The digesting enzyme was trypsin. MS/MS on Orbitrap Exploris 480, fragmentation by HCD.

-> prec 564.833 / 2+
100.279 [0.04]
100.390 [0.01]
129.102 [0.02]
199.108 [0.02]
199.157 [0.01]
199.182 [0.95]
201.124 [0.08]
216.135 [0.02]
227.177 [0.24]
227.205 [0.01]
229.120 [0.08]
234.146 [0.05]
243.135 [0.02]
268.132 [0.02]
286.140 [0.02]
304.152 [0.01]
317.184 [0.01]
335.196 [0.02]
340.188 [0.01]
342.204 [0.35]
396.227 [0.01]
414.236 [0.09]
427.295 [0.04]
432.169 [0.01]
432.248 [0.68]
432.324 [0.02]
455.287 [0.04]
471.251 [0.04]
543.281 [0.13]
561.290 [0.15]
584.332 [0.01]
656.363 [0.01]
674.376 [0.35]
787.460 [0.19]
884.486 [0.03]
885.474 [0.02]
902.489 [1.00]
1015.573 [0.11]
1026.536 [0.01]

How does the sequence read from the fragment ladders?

The uncharged mass of the precursor at m/z 564.833 (2+) is 1127.651 Da.

Stepping through the y ions from the C-terminus, beginning from water plus a proton (19.018):
y2 234.146: +215.128 = a gap (could be K + S, in either order)
y3 335.196: +101.050 = T
y4 432.248: +97.052 = P
y5 561.290: +129.042 = E
y6 674.376: +113.086 = L/I
y7 787.460: +113.084 = L/I
y8 902.489: +115.029 = D
y9 1015.573: +113.084 = L/I
From the last y ion to the intact peptide (MH+): 113.09 = L/I

b fragments, read from the N-terminus, starting with one proton (1.007):
b2 227.177: +226.170 = a mass that would fit L/I + L/I
b3 342.204: +115.027 = D
b4 455.287: +113.083 = L/I

That gives LLDLLEPT<gap 215.128>; these steps do not settle the rest. I and L are not distinguished.

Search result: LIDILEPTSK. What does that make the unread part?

215.128 = SK (calculated 215.127)
The whole peptide comes to 1127.644 Da, against 1127.651 measured.

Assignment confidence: 99%
Explained peaks:
mz,ion
129.10,y1-18
199.11,int(PT)
199.18,a2
201.12,int(ID-28)
216.14,y2-18
227.18,b2
229.12,int(ID)
234.15,y2
243.14,int(LE)
268.13,int(PTS-18)
286.14,int(PTS)
317.18,y3-18
335.20,y3
340.19,int(LEP)
342.20,b3
414.24,y4-18
427.30,a4
432.25,y4
455.29,b4
471.25,int(DILE)
543.28,y5-18
561.29,y5
656.36,y6-18
674.38,y6
787.46,y7
902.49,y8
1015.57,y9